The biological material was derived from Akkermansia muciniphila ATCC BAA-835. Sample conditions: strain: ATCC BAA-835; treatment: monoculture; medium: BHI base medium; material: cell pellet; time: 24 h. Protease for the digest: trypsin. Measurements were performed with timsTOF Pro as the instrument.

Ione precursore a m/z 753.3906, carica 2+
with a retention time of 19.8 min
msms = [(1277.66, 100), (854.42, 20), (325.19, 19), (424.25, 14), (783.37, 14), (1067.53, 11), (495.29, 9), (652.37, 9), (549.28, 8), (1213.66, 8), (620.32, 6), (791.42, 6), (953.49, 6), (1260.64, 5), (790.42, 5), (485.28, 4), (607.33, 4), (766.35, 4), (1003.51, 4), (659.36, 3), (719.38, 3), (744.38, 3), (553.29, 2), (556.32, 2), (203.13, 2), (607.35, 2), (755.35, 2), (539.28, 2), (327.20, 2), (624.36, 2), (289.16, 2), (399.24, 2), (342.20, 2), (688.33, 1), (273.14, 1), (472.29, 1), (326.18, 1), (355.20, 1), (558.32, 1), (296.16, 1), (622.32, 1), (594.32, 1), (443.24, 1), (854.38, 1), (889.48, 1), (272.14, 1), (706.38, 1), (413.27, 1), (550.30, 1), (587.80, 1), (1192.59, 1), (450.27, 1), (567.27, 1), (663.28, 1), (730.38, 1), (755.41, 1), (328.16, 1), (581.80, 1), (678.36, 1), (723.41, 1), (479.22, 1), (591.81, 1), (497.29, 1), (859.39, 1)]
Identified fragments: y2-NH3 at 272.14 | y2 at 289.16 | int(PLN) at 325.19 | int(PLNV) at 424.25 | y4-CH4SO at 485.28 | int(PLNVA) at 495.29 | y4 at 549.28 | b5 at 553.29 | y5-CH4SO at 556.32 | y5 at 620.32 | b6 at 652.37 | b7-NH3 at 706.38 | y6-CH4SO at 719.38 | b7 at 723.41 | p-H2O++ at 744.38 | y6-NH3 at 766.35 | y6 at 783.37 | y7-CH4SO at 790.42 | y7 at 854.42 | y8-CH4SO at 889.48 | y8 at 953.49 | y9 at 1067.53 | y11-CH4SO at 1213.66 | y11-NH3 at 1260.64 | y11 at 1277.66
Proposed peptide: DIPLNVAYAM[+15.9949]LNR [high, 99%]
Monoisotopic mass: 1504.7708 Da; Error: -2.8 ppm; Bonds covered: 8 of 12; Measured neutral mass: 1504.767 Da; Order not shown by the fragments: D1-I2, P3-L4, M10-L11, N12-R13